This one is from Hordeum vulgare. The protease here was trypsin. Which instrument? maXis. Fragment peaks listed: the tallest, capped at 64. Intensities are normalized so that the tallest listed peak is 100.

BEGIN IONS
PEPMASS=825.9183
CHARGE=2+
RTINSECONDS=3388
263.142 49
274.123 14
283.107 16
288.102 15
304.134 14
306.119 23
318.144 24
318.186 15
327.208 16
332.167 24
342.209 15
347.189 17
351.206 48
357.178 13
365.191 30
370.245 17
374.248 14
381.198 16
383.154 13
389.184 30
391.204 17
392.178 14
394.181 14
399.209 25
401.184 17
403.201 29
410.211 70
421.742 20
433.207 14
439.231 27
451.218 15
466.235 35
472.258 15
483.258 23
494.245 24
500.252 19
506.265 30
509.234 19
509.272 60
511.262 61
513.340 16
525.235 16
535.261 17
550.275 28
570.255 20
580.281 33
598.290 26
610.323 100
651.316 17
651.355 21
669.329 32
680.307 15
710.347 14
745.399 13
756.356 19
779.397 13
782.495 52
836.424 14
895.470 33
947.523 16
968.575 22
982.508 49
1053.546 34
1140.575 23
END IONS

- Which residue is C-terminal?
  Lysine, K.

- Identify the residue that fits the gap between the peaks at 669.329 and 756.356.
  A residue mass of 87.032, that of serine (S), matches the observed gap of 87.027.

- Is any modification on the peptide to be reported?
  No, nothing to report.

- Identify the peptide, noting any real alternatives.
  YVFTSASWVTSAFGK
Match confidence: 99%

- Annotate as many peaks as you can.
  [(263.14, "b2"), (274.12, "internal SW"), (351.21, "y3"), (410.21, "b3"), (439.23, "y8-18^2"), (509.27, "y5"), (511.26, "b4"), (580.28, "b5-18"), (598.29, "b5"), (610.32, "y6"), (651.32, "b6-18"), (669.33, "b6"), (756.36, "b7"), (895.47, "y8"), (982.51, "y9"), (1053.55, "y10"), (1140.58, "y11")]

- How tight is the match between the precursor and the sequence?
  A theoretical m/z of 825.9118 puts the error at +7.9 ppm.

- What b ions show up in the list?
  b2, b3, b4, b5, b6 and b7.

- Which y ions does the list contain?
  y3, y5, y6, y8, y9, y10 and y11.